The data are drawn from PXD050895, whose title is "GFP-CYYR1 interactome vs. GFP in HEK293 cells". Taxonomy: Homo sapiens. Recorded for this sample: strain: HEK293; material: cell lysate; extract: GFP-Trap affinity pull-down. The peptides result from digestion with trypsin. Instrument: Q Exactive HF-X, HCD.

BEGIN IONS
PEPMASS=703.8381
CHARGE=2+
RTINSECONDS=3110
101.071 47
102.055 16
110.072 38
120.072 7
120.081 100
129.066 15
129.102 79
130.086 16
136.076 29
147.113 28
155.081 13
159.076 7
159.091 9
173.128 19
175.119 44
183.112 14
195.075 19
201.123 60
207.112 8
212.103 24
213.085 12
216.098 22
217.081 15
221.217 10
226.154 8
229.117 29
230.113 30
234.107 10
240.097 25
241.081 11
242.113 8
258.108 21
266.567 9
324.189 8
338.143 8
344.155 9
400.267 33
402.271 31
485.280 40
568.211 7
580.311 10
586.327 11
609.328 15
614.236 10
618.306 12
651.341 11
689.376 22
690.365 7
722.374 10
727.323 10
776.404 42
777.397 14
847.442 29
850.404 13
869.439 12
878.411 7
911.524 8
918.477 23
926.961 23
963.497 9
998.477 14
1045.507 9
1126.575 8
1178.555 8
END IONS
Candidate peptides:
- EVLFQHSGFQQS (0.90)
PTMs: none | Theoretical neutral mass: 1405.6626 Da | Share of listed intensity explained: 29% | Bond coverage: 3 of 11 | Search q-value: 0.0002 | Organism: Homo sapiens | Order not shown by the fragments: E1-V2, L3-F9, Q11-S12
Ion assignments:
m/z 120.081: imm F
m/z 201.123: a2
m/z 101.071: imm Q
m/z 110.072: imm H
m/z 229.117: b2
m/z 216.098: y2-H2O
m/z 102.055: a1
m/z 217.081: y2-NH3
m/z 234.107: y2
m/z 1045.507: b9
m/z 344.155: y3-H2O
m/z 324.189: b3-H2O
m/z 1178.555: y10